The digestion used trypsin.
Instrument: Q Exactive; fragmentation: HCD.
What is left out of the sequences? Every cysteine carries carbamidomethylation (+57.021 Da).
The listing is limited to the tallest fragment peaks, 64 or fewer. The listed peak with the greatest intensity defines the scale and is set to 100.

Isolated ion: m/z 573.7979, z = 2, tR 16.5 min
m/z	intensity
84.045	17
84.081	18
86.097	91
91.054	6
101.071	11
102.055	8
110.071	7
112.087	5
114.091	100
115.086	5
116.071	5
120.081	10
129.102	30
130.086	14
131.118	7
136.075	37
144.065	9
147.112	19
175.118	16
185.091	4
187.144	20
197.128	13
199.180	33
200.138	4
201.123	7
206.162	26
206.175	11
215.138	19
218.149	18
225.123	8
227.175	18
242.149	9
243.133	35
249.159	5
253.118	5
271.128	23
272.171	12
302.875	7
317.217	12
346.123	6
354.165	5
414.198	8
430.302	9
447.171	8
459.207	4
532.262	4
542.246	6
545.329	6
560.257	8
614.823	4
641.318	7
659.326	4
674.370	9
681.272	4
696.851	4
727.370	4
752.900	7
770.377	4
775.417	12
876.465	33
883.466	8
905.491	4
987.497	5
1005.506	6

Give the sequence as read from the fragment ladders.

The neutral mass is 1145.581 Da for the 2+ precursor at m/z 573.7979.

y series, C-terminal end first, starting from the mass of water plus a proton (19.018):
y1 147.112: +128.094 = K
y2 218.149: +71.037 = A
y3 317.217: +99.068 = V
y4 430.302: +113.085 = L/I
y5 545.329: +115.027 = D
y6 674.370: +129.041 = E
y7 775.417: +101.047 = T
y8 876.465: +101.048 = T
y9 1005.506: +129.041 = E
Step from the final y ion to the whole peptide (MH+): 141.08 = V with the terminal +42.01

The spectrum is assigned to [Acetyl]-VETTEDLVAK, calculated mass 1145.582 Da. The mass differences alone cannot distinguish L from I.

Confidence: fairly confident, 85%
Ions assigned:
84.045  immonium E-H2O
84.081  immonium K-NH3
86.097  immonium L/I
102.055  immonium E
114.091  a1
129.102  y1-H2O
130.086  y1-NH3
147.112  y1
200.138  y2-H2O
201.123  y2-NH3
218.149  y2
243.133  a2
253.118  b2-H2O
271.128  b2
317.217  y3
346.123  TED internal
354.165  b3-H2O
430.302  y4
447.171  TTED internal
459.207  TEDL internal
545.329  y5
674.370  y6
775.417  y7
876.465  y8
987.497  y9-H2O
1005.506  y9